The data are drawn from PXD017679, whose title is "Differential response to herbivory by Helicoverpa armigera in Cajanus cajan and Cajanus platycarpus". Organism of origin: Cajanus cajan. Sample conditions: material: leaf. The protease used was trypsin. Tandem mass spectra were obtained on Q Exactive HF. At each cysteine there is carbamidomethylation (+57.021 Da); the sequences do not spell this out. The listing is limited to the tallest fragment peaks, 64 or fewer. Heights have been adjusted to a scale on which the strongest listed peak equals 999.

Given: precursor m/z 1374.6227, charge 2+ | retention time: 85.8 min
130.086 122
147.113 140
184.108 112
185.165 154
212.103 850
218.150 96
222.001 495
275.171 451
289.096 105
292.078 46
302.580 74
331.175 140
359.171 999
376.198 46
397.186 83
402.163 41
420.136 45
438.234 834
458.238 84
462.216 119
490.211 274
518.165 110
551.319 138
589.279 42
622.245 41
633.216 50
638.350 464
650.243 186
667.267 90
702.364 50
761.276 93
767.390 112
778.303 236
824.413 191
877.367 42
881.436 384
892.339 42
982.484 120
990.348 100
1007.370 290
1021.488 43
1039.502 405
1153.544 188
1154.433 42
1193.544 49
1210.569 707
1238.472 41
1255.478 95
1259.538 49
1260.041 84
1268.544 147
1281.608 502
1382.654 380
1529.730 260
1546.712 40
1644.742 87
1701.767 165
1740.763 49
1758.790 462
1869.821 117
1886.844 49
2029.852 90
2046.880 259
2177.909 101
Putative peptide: VIPNFMCQGGDFTAGNGTGGESIYGAK [secure]
PTMs: only the fixed ones
Precursor error: -0.4 ppm
Intensity explained: 82%
Bonds covered: 23 of 26
Protein: Peptidyl-prolyl cis-trans isomerase (KK1_039023, A0A151RAJ7)
Residues: 63-89
Taxon: Cajanus cajan
Observed mass: 2747.231 Da
Residues the ladder does not order: V1-I2, P3-F5
Interpreted peaks:
147.113 y1
218.150 y2
275.171 y3
438.234 y4
551.319 y5
638.350 y6
767.390 y7
824.413 y8
881.436 y9
982.484 y10
1039.502 y11
1153.544 y12
1210.569 y13
1281.608 y14
1382.654 y15
1529.730 y16
1644.742 y17
1701.767 y18
1758.790 y19
1886.844 y20
2046.880 y21
2177.909 y22
1268.544 y25(2+)
702.364 b6
130.086 y1-NH3
1021.488 y11-H2O
1193.544 y13-NH3
1869.821 y20-NH3
2029.852 y21-NH3
1259.538 y25-H2O(2+)
1260.041 y25-NH3(2+)
185.165 a2
184.108 internal PN-CO
212.103 internal PN
289.096 internal CQ
292.078 internal MC
359.171 internal PNF
420.136 internal MCQ
490.211 internal PNFM
650.243 internal PNFMC
778.303 internal PNFMCQ